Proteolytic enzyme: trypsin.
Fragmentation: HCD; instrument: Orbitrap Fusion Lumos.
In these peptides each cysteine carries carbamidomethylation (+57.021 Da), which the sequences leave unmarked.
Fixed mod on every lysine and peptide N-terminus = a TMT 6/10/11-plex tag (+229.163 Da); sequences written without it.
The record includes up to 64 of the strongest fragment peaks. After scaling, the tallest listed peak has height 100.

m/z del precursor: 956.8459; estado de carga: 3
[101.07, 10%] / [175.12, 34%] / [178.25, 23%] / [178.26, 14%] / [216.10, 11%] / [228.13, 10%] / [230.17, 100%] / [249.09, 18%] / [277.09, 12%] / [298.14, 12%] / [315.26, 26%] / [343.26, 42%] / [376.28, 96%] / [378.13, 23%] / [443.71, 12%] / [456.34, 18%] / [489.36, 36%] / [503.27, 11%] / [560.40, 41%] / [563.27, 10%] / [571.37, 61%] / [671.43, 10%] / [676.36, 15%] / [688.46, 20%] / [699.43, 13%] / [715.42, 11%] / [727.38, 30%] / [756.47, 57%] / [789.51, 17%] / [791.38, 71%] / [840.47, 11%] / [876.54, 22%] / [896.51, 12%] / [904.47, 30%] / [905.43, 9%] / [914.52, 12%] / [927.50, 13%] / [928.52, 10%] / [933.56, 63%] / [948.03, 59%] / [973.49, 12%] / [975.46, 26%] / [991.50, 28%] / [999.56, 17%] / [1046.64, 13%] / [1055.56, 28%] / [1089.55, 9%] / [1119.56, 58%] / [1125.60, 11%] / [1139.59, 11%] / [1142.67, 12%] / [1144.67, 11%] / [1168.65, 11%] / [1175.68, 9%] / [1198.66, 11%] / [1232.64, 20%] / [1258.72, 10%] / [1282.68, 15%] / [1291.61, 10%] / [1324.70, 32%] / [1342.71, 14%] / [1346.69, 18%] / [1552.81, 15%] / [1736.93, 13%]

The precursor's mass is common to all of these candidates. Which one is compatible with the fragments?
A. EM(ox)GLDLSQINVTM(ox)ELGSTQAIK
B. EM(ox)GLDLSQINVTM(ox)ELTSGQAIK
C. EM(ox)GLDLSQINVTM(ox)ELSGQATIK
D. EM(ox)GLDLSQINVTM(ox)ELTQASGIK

A fits best. Matched fragment ions of the b and y series: 17 for A, 15 for B, 14 for C and 13 for D.

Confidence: very high
Ion assignments: {"101.07": "imm Q", "230.17": "tag ion", "376.28": "y1", "378.13": "int. TM(ox)E", "489.36": "y2", "560.40": "y3", "563.27": "b3", "671.43": "y4-NH3", "676.36": "b4", "688.46": "y4", "727.38": "b5-CH4SO", "789.51": "y5", "791.38": "b5", "840.47": "b6-CH4SO", "876.54": "y6", "904.47": "b6", "927.50": "b7-CH4SO", "933.56": "y7", "973.49": "b7-H2O", "991.50": "b7", "1046.64": "y8", "1055.56": "b8-CH4SO", "1119.56": "b8", "1168.65": "b9-CH4SO", "1175.68": "y9", "1232.64": "b9", "1258.72": "y10-CH4SO", "1282.68": "b10-CH4SO", "1346.69": "b10"}